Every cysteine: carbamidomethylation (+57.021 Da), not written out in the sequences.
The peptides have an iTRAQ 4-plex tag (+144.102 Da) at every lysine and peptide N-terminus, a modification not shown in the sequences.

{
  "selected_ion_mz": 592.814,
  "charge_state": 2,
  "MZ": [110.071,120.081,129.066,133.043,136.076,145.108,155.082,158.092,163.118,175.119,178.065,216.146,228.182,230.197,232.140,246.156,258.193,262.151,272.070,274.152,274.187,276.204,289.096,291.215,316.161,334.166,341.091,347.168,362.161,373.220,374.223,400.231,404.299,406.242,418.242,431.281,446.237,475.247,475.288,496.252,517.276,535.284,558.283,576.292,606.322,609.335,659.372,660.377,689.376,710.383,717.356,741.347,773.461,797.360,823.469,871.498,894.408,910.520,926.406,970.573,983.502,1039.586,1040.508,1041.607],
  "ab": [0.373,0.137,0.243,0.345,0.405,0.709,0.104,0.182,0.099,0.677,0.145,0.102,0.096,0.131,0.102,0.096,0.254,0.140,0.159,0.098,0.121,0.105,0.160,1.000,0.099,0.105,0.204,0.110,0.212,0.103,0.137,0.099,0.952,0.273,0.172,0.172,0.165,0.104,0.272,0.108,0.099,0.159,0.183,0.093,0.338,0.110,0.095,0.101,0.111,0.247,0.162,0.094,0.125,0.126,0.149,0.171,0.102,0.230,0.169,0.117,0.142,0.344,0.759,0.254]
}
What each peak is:
175.119,y1 +R
232.140,y2 +G
496.252,y4 +YT
609.335,y5 +L
710.383,y6 +T
823.469,y7 +L
983.502,y8 +C
362.161,b2 +GC
475.247,b3 +L
576.292,b4 +T
689.376,b5 +L
158.092,y1-NH3
316.161,y3-NH3
558.283,b4-H2O
334.166,a2
133.043,C(cam) immonium
136.076,Y immonium
145.108,cleaved tag
Putative IDs:
  GCLTLYTGR 99%
Theoretical neutral mass: 1183.6141 Da
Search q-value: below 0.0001
Measured neutral mass: 1183.613 Da

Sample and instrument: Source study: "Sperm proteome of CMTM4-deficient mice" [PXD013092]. The sample analysed here came from Mus musculus. Peptides were generated by digestion with trypsin. The peptides were measured on Q Exactive.